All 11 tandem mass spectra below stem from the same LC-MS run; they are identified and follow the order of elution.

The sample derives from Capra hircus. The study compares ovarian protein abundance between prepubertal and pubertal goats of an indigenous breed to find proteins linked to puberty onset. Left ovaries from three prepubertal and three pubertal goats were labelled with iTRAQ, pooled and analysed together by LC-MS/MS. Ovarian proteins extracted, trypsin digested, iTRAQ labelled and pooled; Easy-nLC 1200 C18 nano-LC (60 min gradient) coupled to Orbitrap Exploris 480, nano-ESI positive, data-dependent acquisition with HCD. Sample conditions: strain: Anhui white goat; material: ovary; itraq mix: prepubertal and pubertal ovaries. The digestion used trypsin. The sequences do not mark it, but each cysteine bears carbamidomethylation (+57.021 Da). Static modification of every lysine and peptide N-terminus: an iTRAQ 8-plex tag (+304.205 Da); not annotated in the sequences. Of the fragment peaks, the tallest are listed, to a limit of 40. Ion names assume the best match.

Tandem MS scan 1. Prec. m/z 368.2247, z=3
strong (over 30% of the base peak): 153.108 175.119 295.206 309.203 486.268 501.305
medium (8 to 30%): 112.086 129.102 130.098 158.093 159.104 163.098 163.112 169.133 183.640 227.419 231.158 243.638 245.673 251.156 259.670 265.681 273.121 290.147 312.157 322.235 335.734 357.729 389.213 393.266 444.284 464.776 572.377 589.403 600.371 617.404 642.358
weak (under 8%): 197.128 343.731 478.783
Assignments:
ion	m/z
immonium R-NH3	112.086
y1-NH3	158.093
internal VP-CO	169.133
y1	175.119
internal VP	197.128
b1^2	231.158
y4^2	243.638
b2-NH3^2	251.156
b2^2	259.670
y2-NH3	273.121
y2	290.147
b3^2	309.203
internal PVD	312.157
b4^2	357.729
y3	389.213
b6^2	464.776
y4	486.268
b2-NH3	501.305
a3	589.403
b3-NH3	600.371
b3	617.404
y6	642.358
ID: RGVPVDR, probability 99%
PTMs: only the fixed ones
Explained intensity: 65%
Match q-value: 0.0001

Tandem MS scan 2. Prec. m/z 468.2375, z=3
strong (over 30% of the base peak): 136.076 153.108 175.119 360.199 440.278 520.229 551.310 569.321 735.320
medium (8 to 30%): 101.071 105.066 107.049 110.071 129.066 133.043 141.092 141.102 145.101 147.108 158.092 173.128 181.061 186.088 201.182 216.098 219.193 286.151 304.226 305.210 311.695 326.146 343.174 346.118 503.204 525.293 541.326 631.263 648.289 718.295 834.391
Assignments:
ion	m/z
immonium Q	101.071
immonium C(cam)	133.043
immonium Y	136.076
y1-NH3	158.092
y1	175.119
internal GQ	186.088
internal SQ	216.098
y2-NH3	286.151
intact tag	305.210
y3-NH3	343.174
internal QCG	346.118
y3	360.199
a1	440.278
y4-NH3	503.204
y4	520.229
a2	541.326
b2-H2O	551.310
b2	569.321
y5-NH3	631.263
y5	648.289
y6-NH3	718.295
y6	735.320
y7	834.391
ID: YTVSQCGQR, probability 99%
PTMs: only the fixed ones
Explained intensity: 71%
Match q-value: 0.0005

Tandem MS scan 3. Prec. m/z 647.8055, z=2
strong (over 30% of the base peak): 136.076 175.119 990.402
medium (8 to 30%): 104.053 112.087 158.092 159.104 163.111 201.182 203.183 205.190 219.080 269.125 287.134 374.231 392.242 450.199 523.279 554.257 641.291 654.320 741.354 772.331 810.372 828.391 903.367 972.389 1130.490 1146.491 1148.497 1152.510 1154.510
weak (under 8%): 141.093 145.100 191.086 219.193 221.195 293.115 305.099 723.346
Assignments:
ion	m/z
immonium M	104.053
immonium R-NH3	112.087
immonium Y	136.076
y1-NH3	158.092
y1	175.119
internal MS-CO	191.086
internal MS	219.080
y2-NH3	287.134
internal YE	293.115
b1	392.242
y3-NH3	450.199
b2	523.279
y4	554.257
y5	641.291
b3	654.320
b4-H2O	723.346
b4	741.354
y6	772.331
b5-H2O	810.372
b5	828.391
y7	903.367
ID: SMMSSYER, probability 99%
PTMs: only the fixed ones
Explained intensity: 53%
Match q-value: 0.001

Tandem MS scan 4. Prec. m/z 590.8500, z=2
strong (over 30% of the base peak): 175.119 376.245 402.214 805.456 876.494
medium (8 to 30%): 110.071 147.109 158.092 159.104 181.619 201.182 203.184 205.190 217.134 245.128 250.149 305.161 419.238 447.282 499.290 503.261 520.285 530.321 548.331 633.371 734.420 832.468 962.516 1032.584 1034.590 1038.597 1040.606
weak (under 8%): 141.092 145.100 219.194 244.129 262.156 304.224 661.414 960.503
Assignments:
ion	m/z
y1-NH3	158.092
y1	175.119
internal PF-CO	217.134
internal PF	245.128
y2-NH3	305.161
b1	376.245
y3-NH3	402.214
y3	419.238
b2	447.282
y4-NH3	503.261
y4	520.285
b3-H2O	530.321
b3	548.331
y5	633.371
b4	661.414
y6	734.420
y7	805.456
ID: AATITPFR, probability 99%
PTMs: only the fixed ones
Explained intensity: 46%
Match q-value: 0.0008

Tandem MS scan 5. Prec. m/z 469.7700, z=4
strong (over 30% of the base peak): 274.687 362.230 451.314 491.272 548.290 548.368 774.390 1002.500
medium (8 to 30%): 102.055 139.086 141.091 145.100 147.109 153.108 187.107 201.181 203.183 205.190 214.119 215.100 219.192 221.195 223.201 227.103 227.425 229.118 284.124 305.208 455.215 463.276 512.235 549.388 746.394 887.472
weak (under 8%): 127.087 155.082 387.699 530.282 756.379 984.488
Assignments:
ion	m/z
immonium E	102.055
internal GP-CO	127.087
internal GP	155.082
internal DV-CO	187.107
internal VN	214.119
internal DV	215.100
internal PE	227.103
internal LD	229.118
y2^2	274.687
internal EGP	284.124
intact tag	305.208
b1	362.230
y1	451.314
a2	463.276
b2	491.272
b3-H2O	530.282
b3	548.290
y2	548.368
a5	746.394
b5-H2O	756.379
b5	774.390
b6	887.472
b7-H2O	984.488
b7	1002.500
ID: GEGPELDVNLPK, probability 99%
PTMs: only the fixed ones
Explained intensity: 75%
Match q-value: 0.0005

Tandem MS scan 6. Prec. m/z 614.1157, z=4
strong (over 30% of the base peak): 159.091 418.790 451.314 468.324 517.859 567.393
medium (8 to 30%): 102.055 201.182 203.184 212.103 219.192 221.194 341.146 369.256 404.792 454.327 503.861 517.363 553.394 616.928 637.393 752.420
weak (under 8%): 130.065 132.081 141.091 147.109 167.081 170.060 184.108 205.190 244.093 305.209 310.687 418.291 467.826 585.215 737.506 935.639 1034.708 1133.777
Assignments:
ion	m/z
immonium E	102.055
immonium W	159.091
internal PN-CO	184.108
internal PN	212.103
internal NE	244.093
intact tag	305.209
y2-NH3^2	310.687
internal PNE	341.146
b1^2	369.256
b2^2	418.790
y1	451.314
b3^2	468.324
b4^2	517.859
b5^2	567.393
b6^2	616.928
y2	637.393
b1	737.506
y3	752.420
b3	935.639
b4	1034.708
b5	1133.777
ID: KVVVVVPNEEDWK, probability 99%
PTMs: only the fixed ones
Explained intensity: 79%
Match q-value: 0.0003

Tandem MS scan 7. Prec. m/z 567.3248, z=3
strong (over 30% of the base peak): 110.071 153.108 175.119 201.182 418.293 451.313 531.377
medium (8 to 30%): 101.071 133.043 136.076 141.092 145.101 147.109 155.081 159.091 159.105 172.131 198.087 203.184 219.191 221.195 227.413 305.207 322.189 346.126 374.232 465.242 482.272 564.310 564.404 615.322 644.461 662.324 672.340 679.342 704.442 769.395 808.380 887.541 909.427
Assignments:
ion	m/z
immonium Q	101.071
y1	175.119
b1	418.293
b2	531.377
y6	615.322
b3	644.461
y7	672.340
y8	769.395
ID: LLLATDPGGSPAQR, probability 99%
PTMs: only the fixed ones
Explained intensity: 30%
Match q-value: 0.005
Likely also present: CQSLTEDLEFR/3 at m/z 567.95, with y2 322.189, y4 564.310, y5 679.342, y6 808.380, y7 909.427

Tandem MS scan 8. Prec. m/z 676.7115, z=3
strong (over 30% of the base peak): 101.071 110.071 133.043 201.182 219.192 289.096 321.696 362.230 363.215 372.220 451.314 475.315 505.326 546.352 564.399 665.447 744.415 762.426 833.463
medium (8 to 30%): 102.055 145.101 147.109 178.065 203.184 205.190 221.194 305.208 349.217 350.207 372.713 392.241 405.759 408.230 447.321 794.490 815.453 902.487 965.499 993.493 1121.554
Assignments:
ion	m/z
immonium Q	101.071
immonium E	102.055
immonium C(cam)	133.043
internal CQ	289.096
b1	362.230
a2	447.321
y1	451.314
b2	475.315
b3	546.352
y2	564.399
y3	665.447
b5-H2O	744.415
b5	762.426
y4	794.490
b6-H2O	815.453
b6	833.463
a7	965.499
b7	993.493
b8	1121.554
ID: GLAESACQLETLK, probability 99%
PTMs: only the fixed ones
Explained intensity: 55%
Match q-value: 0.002

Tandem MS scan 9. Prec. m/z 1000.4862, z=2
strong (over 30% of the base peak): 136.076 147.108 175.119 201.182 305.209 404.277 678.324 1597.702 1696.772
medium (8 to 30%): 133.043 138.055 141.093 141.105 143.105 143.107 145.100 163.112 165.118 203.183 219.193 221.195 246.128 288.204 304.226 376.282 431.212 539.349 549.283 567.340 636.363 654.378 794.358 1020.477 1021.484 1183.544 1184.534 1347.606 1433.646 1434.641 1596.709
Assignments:
ion	m/z
immonium C(cam)	133.043
immonium Y	136.076
y1	175.119
y2	288.204
a1	376.282
b1	404.277
y3-NH3	431.212
a2	539.349
y4	549.283
b2	567.340
b3-H2O	636.363
b3	654.378
y5	678.324
y8	1020.477
y9	1183.544
y11	1433.646
y12	1596.709
ID: VYSYYNLDETCIR, probability 99%
PTMs: only the fixed ones
Explained intensity: 47%
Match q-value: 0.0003

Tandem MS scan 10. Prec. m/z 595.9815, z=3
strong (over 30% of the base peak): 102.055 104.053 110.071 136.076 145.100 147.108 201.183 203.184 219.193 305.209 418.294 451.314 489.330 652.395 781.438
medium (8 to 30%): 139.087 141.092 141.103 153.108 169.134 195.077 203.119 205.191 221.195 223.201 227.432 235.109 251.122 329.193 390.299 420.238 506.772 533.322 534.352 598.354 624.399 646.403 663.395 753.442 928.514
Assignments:
ion	m/z
immonium E	102.055
immonium M	104.053
immonium Y	136.076
internal AY	235.109
intact tag	305.209
a1	390.299
b1	418.294
y1	451.314
b2	489.330
y2-CH4SO	534.352
y2	598.354
a3	624.399
b3	652.395
y3-CH4SO	663.395
a4	753.442
b4	781.438
b5	928.514
ID: IAYEFMEM(ox)K, probability 95%
PTMs: oxidation on M8
Explained intensity: 61%
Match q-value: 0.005

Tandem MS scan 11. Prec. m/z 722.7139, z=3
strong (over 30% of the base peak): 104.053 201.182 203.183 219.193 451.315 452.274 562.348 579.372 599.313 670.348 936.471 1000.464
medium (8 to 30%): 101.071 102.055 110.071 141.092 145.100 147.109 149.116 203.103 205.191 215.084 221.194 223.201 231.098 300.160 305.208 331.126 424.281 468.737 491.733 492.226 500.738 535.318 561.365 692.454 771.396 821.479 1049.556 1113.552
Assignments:
ion	m/z
immonium Q	101.071
immonium E	102.055
immonium M	104.053
internal TE-CO	203.103
internal TE	231.098
intact tag	305.208
internal TND	331.126
a1	424.281
y1	451.315
b1	452.274
b2-CH4SO	535.318
y2-H2O	561.365
y2-NH3	562.348
y2	579.372
b2	599.313
b3	670.348
y3	692.454
b4	771.396
b6-CH4SO	936.471
b6	1000.464
b7-CH4SO	1049.556
b7	1113.552
ID: FM(ox)ATNDLMTELQK, probability 99%
PTMs: oxidation on M2
Explained intensity: 66%
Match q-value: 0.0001